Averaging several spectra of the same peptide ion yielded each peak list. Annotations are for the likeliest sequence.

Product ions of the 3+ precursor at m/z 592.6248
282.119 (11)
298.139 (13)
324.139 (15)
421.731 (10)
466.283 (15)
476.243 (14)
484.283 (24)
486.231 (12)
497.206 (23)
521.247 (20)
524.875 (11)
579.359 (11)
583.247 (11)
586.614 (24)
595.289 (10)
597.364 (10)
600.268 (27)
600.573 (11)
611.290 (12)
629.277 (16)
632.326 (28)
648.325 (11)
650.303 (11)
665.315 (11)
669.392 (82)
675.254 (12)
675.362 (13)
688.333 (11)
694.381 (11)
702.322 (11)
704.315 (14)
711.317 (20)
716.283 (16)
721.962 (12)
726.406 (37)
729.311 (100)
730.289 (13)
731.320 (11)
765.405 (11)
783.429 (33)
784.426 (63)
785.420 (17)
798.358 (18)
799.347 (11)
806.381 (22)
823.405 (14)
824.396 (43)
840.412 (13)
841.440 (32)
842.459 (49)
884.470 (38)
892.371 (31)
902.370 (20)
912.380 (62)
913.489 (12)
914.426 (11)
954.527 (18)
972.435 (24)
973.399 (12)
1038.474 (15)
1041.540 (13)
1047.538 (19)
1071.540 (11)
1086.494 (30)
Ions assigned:
* 484.283 = y4
* 597.364 = y5 +L
* 726.406 = y6 +E
* 783.429 = y7 +G
* 884.470 = y8 +T
* 1047.538 = y9 +Y
* 600.268 = b5
* 729.311 = b6 +E
* 892.371 = b7 +Y
* 497.206 = b8++ +T
* 579.359 = y5-H2O
* 765.405 = y7-H2O
* 586.614 = prec-H2O+++
ID: HEYLGEYTGELISHK
Estimated confidence: 99%
Other contenders: none found
Modifications: none | Elemental formula: C80H118N20O26 | Calculated monoisotopic mass: 1774.8526 Da | Bond coverage: 7 of 14 | Order not fixed by the main ion series: H1-G5, I12-K15

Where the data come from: The origin of the sample is Zea mays. Fragmentation: CID.